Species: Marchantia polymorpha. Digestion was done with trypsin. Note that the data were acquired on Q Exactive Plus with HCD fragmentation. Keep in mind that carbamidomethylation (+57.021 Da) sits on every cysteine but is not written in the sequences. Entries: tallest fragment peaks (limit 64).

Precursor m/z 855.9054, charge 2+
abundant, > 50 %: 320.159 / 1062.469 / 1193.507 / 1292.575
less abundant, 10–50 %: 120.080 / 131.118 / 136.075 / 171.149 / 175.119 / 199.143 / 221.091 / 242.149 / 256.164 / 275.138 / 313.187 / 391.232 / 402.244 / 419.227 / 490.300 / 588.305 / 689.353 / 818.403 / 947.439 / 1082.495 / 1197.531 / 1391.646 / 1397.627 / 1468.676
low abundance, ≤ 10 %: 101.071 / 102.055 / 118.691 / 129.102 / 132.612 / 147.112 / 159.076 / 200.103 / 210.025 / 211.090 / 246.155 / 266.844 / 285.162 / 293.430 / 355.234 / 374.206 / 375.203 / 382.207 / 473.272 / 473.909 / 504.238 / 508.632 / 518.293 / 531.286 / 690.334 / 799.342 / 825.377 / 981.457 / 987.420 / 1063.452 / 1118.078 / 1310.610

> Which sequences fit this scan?
YGVVVMDEETGEVQR - very strong

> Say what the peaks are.
175.12 is y1, 402.24 is y3, 531.29 is y4, 588.31 is y5, 689.35 is y6, 818.40 is y7, 947.44 is y8, 1062.47 is y9, 1193.51 is y10, 1292.58 is y11, 1391.65 is y12, 221.09 is b2, 320.16 is b3, 419.23 is b4, 518.29 is b5, 391.23 is a4, 490.30 is a5, 159.08 is internal TG, 171.15 is internal VV-CO, 199.14 is internal VV, 256.16 is internal GVV, 355.23 is internal GVVV, 101.07 is immonium Q, 102.06 is immonium E, 136.08 is immonium Y